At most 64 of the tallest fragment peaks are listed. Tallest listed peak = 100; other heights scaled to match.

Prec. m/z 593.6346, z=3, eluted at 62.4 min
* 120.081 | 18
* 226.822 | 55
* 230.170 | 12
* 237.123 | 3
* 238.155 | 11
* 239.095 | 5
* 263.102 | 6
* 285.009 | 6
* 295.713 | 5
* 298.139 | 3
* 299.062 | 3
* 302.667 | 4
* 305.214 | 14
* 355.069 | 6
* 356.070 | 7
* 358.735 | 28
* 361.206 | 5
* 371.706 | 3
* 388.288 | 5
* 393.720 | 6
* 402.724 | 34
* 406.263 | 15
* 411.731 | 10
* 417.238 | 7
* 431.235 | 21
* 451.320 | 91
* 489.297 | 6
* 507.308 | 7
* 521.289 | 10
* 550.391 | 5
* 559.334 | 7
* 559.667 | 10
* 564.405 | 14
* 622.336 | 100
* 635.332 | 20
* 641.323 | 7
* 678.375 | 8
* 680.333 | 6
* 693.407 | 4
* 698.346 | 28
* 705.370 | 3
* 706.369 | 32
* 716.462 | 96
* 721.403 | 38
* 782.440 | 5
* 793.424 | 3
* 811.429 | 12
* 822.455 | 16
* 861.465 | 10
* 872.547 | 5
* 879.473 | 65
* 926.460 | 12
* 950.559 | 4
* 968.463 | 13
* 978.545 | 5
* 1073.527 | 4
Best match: (+304.21)-TDNAFDLGTTTYR 0.99
Modified residues: a TMTpro tag on the N-terminus
Formula: C71[13C]7H120N18[15N]2O27
Backbone bonds with an ion: 8 of 12
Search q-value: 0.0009
Source protein: Cell wall surface anchor family protein (Bd0704, Q6MPY4)
Annotation:
m/z 120.081: immonium F
m/z 305.214: cleaved tag
m/z 406.263: b1
m/z 521.289: b2
m/z 635.332: b3
m/z 641.323: y5
m/z 678.375: a4
m/z 680.333: y6-18
m/z 698.346: y6
m/z 706.369: b4
m/z 793.424: y7-18
m/z 811.429: y7
m/z 926.460: y8
m/z 968.463: b6
m/z 1073.527: y9

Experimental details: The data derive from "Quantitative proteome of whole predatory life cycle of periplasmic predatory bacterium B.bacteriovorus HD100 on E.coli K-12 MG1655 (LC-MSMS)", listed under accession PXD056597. The biological source of the sample is Bdellovibrio bacteriovorus HD100. The sample: strain: HD100 and K-12 MG1655; material: cell pellet; genotype: wild type; medium: Ca/HEPES buffer. Protease: trypsin. Measured on Orbitrap Fusion Lumos.